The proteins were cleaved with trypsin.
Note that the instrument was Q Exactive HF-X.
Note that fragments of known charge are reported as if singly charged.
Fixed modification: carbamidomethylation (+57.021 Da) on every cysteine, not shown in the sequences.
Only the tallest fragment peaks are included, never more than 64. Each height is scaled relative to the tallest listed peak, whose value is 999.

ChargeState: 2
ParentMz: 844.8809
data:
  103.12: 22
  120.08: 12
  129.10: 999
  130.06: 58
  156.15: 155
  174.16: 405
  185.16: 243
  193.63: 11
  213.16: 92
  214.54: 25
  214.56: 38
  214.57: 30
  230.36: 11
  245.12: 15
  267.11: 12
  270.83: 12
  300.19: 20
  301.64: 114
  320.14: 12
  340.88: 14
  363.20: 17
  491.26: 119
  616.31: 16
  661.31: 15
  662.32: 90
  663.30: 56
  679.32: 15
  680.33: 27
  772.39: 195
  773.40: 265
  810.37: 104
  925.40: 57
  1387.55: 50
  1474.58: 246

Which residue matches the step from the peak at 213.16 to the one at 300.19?
The interval measures 87.03 and matches serine (S), residue mass 87.03.

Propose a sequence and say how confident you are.
IVSYDWDFGDGATSR
Probability correct: 99%

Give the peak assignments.
| m/z | ion |
|---|---|
| 363.20 | y3 |
| 491.26 | y5 |
| 663.30 | y7 |
| 810.37 | y8 |
| 925.40 | y9 |
| 213.16 | b2 |
| 300.19 | b3 |
| 245.12 | y2-17 |
| 185.16 | a2 |
| 120.08 | imm. F |

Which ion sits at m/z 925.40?
The ion observed at m/z 925.40 is y9. It represents the last 9 residues (DFGDGATSR), charge 1+.

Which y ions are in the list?
y3, y5, y7, y8 and y9.

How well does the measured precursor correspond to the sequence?
Calculation gives m/z 844.8812, hence an error of -0.3 ppm.